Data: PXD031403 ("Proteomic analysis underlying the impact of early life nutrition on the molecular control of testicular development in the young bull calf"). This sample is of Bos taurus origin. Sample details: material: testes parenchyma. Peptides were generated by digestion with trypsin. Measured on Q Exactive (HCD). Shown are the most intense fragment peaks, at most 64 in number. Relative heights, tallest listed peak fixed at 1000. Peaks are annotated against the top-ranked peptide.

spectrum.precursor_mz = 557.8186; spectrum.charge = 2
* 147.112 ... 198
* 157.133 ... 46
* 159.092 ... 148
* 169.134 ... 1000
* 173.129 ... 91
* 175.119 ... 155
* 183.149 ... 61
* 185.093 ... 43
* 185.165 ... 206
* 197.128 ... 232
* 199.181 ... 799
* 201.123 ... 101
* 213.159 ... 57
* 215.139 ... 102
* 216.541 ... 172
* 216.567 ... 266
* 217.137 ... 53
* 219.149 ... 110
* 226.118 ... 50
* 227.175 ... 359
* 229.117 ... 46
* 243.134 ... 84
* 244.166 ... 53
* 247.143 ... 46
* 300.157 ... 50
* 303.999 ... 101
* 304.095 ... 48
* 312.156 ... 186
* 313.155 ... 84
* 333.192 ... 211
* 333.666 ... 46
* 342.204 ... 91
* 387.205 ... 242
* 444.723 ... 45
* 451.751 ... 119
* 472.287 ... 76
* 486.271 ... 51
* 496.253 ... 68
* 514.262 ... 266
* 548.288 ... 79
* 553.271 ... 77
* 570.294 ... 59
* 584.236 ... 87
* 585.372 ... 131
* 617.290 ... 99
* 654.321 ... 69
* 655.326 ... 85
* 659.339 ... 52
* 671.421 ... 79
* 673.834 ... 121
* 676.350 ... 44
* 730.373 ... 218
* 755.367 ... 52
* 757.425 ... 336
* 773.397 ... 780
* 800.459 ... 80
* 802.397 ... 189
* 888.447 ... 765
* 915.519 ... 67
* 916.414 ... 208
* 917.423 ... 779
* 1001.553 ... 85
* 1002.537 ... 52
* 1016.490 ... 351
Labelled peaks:
- 175.119: y1
- 472.287: y4
- 585.372: y5
- 757.425: y7
- 1001.553: y9
- 227.175: b2
- 199.181: a2
- 304.095: internal-MGD
Peptide call: LLMGDLTPVR
Confidence: very strong
Modifications: none
Theoretical neutral mass: 1113.6216 Da
Precursor mass error: +0.9 ppm
Matched intensity: 18%
Bonds covered: 6 of 9
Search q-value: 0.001
Species: Bos taurus
Order taken from the database: G4-D5, T7-V9
Probably co-isolated: PVDFTGYWK, charge 2, m/z 556.77; its peaks: y1 147.112, b2 197.128, b3 312.156, y2 333.192, y3 496.253, b6 617.290, y5 654.321, y7 916.414